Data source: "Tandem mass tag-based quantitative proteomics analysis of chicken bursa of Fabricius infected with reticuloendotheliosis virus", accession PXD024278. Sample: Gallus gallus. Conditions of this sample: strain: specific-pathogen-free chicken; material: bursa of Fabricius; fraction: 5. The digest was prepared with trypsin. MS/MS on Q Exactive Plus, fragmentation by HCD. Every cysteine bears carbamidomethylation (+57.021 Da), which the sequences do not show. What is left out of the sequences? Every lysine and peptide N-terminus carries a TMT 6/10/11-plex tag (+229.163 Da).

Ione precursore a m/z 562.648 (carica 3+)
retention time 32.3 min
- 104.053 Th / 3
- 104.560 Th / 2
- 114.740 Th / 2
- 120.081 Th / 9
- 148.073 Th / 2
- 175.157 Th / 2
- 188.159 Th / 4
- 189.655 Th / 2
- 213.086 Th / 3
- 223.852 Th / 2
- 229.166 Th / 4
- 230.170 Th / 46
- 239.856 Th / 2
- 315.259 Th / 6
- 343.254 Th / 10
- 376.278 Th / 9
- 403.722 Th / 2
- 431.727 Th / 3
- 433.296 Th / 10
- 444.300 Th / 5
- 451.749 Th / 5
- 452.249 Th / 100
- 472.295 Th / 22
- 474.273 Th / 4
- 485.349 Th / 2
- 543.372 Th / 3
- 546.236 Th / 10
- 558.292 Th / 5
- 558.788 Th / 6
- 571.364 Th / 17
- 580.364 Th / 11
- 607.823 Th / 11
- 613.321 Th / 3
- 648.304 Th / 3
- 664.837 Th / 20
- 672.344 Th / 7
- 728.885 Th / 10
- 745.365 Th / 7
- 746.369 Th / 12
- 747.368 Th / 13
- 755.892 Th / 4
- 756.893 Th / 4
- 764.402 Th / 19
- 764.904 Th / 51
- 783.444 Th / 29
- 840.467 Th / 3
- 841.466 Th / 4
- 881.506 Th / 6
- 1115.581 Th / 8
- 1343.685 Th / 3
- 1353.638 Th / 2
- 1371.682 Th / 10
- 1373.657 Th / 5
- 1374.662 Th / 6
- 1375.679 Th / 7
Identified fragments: none
Best candidate: unassigned
Measured neutral mass: 1684.922 Da